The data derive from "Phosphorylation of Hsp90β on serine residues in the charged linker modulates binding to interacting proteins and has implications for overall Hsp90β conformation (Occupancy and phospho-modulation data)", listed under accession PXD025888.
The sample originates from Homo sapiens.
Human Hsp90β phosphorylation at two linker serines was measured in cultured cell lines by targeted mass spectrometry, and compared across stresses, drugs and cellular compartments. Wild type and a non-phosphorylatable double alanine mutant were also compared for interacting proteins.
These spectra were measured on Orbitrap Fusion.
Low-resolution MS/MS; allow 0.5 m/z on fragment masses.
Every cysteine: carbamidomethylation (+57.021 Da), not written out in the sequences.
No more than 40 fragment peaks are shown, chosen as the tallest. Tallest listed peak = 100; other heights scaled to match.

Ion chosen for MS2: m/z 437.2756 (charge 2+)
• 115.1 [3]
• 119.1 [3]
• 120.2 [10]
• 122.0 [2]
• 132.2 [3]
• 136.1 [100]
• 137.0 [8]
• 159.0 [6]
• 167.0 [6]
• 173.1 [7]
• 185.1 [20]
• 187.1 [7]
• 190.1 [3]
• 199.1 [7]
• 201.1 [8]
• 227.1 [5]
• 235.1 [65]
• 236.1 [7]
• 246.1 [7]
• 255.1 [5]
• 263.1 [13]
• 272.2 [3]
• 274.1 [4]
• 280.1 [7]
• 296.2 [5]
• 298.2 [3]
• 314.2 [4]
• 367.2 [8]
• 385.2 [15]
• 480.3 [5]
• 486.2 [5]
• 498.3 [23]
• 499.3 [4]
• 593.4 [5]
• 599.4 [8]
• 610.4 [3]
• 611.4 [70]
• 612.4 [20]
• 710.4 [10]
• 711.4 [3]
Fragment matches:
- y1-18, 167.0
- y1, 185.1
- a2, 235.1
- b2, 263.1
- y2-18, 280.1
- y2, 298.2
- y3-18, 367.2
- y3, 385.2
- y4-18, 480.3
- y4, 498.3
- y4 isotope, 499.3
- y5-18, 593.4
- y5, 611.4
- y5 isotope, 612.4
- y6, 710.4
- y6 isotope, 711.4
Proposed peptides:
  YVLLSIR[Label:13C(6)15N(4)] 0.99
Modified residues: a heavy SILAC label on R7; Molecular formula: C35[13C]6H70N6[15N]4O10; Calculated mass: 872.5359 Da; Error: +0.8 ppm; Cleavages seen: 6 of 6; Species: Homo sapiens; Residues whose order the peaks leave open: none